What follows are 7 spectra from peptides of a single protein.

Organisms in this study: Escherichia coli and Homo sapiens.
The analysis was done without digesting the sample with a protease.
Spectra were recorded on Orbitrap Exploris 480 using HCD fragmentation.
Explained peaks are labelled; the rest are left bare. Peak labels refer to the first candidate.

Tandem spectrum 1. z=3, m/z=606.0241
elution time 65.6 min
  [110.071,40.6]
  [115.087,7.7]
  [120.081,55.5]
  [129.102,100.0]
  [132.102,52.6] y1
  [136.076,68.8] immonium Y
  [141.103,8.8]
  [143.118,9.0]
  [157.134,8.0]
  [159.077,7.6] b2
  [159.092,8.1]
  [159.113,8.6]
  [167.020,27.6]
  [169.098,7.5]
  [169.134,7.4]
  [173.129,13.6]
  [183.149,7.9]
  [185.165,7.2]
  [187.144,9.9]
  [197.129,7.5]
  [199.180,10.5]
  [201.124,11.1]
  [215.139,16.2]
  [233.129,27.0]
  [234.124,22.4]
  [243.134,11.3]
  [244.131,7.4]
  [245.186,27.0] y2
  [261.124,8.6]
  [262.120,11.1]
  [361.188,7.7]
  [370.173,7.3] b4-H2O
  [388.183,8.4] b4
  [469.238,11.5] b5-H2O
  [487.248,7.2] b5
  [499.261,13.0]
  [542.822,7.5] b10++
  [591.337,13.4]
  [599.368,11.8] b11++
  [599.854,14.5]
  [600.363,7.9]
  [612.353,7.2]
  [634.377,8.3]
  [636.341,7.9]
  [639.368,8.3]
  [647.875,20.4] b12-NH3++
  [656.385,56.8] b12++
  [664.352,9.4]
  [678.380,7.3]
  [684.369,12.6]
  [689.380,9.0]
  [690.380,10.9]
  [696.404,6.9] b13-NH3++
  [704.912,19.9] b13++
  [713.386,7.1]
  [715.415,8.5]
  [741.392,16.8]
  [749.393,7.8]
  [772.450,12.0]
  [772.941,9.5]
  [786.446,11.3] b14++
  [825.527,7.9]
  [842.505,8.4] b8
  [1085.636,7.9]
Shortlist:
1) ASQTVKKVIEINPYLL, 0.99

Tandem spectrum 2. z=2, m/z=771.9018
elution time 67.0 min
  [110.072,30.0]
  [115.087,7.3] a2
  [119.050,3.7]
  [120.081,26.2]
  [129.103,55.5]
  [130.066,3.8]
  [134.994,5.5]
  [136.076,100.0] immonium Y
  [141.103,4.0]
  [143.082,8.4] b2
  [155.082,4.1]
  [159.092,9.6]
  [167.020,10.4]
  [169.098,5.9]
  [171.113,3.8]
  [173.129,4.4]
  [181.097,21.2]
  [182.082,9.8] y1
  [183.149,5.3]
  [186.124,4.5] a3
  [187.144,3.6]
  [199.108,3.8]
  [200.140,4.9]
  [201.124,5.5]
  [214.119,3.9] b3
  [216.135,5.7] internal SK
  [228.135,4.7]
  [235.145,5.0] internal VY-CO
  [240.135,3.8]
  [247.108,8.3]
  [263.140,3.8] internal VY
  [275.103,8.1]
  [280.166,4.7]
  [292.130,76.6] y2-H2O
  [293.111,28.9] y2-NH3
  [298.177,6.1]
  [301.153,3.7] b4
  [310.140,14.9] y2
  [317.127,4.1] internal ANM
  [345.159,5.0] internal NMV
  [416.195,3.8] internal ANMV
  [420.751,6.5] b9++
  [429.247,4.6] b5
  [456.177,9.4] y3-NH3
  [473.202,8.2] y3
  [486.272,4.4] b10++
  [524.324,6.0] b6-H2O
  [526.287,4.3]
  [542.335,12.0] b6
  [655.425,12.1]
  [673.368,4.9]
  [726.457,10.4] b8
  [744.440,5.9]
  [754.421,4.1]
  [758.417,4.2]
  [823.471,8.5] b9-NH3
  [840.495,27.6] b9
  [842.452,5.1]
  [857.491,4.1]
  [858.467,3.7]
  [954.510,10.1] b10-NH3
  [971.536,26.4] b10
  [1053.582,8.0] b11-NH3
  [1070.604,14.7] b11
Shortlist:
1) AAASKLLANMVYQY, 0.99

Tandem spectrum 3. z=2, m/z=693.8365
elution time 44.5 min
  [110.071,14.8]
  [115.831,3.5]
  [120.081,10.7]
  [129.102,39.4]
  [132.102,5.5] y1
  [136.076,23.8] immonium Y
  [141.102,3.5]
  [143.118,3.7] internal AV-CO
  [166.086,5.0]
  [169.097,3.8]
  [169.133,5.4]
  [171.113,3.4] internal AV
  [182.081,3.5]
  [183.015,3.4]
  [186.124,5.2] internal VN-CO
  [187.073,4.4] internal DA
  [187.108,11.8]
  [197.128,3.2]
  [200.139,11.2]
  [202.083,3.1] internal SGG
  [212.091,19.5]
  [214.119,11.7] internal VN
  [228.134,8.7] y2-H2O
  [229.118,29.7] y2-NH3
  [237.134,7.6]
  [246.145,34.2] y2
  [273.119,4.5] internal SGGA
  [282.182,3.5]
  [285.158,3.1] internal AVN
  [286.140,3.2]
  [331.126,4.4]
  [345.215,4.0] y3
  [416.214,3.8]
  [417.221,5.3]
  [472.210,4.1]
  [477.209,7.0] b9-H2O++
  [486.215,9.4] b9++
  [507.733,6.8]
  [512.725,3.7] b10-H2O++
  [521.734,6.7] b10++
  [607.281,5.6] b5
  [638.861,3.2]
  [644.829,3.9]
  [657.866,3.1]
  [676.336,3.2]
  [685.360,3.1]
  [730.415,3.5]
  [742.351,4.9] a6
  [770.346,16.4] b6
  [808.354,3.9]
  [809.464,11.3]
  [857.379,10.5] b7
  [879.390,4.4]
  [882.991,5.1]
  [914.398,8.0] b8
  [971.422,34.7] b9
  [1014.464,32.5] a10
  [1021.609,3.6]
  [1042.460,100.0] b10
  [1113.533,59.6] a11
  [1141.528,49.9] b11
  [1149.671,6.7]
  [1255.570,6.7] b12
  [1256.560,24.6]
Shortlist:
1) TYRDAYSGGAVNL, 0.99

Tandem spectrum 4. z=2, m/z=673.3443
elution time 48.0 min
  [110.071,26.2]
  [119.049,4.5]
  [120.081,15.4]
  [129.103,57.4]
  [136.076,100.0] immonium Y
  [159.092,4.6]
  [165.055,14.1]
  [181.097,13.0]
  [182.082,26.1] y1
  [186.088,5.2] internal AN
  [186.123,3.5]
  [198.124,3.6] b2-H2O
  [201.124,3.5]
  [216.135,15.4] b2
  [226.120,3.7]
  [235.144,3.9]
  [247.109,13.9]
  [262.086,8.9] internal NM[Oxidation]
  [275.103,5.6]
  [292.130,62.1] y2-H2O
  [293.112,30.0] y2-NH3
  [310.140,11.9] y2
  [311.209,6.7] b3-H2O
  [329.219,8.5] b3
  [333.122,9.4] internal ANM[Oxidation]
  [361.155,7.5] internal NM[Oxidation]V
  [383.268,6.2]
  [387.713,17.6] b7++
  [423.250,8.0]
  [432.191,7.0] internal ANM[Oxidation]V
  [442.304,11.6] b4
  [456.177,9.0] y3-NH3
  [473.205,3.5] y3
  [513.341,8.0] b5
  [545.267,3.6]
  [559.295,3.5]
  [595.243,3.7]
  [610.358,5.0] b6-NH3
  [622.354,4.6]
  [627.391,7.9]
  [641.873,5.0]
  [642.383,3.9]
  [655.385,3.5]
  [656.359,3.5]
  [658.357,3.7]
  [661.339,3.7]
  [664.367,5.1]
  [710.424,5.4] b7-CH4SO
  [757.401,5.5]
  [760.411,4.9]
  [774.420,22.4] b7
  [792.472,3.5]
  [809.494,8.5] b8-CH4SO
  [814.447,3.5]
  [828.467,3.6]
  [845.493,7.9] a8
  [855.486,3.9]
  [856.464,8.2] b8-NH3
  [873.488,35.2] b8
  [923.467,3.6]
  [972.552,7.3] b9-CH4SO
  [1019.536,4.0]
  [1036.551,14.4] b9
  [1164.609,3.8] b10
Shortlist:
1) SKLLANM[Oxidation]VYQY, 0.99

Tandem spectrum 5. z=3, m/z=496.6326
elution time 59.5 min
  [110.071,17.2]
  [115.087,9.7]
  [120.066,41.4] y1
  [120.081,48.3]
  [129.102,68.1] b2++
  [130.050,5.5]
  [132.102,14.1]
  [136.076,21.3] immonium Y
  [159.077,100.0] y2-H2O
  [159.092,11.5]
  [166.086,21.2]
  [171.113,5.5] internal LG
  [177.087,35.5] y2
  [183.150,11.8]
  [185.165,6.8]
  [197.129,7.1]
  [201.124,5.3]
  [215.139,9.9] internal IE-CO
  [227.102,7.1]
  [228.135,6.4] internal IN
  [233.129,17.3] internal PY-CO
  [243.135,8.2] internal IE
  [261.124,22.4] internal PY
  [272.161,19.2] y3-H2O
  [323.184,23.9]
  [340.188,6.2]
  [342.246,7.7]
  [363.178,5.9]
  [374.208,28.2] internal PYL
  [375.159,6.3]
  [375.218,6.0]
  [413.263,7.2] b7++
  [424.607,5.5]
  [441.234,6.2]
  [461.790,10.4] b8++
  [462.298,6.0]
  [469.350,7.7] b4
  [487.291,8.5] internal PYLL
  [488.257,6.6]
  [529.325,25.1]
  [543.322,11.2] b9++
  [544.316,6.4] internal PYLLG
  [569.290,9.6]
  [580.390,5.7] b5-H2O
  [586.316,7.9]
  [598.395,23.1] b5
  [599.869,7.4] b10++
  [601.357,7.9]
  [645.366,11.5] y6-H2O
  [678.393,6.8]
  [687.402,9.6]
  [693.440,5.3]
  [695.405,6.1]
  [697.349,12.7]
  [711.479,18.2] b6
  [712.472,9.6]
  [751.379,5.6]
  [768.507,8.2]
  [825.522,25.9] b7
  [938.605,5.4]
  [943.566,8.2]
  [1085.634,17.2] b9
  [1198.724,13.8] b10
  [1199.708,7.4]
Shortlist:
1) KKVIEINPYLLGT, 0.99

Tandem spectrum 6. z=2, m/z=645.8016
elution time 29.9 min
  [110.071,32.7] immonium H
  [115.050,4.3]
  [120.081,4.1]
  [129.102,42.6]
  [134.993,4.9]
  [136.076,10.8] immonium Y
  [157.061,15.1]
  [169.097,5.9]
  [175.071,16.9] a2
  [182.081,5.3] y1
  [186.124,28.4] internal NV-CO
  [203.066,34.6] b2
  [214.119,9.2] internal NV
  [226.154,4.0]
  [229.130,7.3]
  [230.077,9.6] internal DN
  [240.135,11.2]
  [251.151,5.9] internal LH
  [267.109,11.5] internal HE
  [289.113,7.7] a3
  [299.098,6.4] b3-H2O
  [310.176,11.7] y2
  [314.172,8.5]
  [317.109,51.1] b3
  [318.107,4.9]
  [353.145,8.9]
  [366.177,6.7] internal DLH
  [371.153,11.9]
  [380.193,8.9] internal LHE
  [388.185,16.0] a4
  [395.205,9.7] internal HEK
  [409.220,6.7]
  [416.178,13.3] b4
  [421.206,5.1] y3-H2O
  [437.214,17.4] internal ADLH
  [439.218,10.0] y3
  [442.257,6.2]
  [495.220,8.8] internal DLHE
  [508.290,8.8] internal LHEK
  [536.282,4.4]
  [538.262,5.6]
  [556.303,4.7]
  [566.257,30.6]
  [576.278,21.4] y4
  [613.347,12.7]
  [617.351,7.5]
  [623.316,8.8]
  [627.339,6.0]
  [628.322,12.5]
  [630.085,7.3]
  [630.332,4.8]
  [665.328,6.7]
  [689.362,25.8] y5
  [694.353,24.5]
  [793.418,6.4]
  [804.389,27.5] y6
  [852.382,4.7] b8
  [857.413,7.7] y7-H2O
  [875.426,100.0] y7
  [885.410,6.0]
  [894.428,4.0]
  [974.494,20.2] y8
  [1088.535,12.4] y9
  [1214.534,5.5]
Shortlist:
1) SDNVADLHEKY, 0.99

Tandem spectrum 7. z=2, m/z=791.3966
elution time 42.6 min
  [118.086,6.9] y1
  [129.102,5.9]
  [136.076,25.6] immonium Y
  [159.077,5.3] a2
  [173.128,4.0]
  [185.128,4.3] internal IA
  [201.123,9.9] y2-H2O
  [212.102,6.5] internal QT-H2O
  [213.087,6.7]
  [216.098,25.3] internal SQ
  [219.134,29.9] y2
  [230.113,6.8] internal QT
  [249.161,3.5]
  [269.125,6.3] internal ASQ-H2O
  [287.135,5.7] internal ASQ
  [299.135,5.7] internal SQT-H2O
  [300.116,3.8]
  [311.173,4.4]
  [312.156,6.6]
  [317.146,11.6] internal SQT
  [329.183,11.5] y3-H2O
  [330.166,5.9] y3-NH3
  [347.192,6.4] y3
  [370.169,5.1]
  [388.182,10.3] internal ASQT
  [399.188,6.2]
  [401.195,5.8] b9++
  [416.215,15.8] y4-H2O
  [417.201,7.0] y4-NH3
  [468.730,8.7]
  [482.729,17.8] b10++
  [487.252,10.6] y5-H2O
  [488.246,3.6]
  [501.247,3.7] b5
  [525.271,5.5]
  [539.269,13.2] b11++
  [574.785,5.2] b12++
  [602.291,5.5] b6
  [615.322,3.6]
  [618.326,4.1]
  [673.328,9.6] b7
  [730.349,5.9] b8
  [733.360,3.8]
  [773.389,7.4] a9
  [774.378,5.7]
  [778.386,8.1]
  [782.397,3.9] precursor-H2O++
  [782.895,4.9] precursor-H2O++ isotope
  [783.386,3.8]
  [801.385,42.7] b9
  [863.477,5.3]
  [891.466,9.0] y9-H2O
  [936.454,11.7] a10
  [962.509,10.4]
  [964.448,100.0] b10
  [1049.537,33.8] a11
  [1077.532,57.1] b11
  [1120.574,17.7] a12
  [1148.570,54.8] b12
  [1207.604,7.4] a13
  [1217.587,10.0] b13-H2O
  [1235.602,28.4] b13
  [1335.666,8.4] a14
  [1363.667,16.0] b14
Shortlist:
1) ADSRATAGAYIASQTV, 0.99

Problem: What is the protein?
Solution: Proteasome subunit beta type-5 (PSMB5, P28074, Homo sapiens).

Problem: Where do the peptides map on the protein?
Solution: ADSRATAGAYIASQTV (75-90), ASQTVKKVIEINPYLL (86-101), KKVIEINPYLLGT (91-103), AAASKLLANMVYQY (136-149), SKLLANMVYQY (139-149), TYRDAYSGGAVNL (223-235), SDNVADLHEKY (248-258).

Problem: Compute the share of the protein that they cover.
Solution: Covered: 67 of 263 residues = 25%.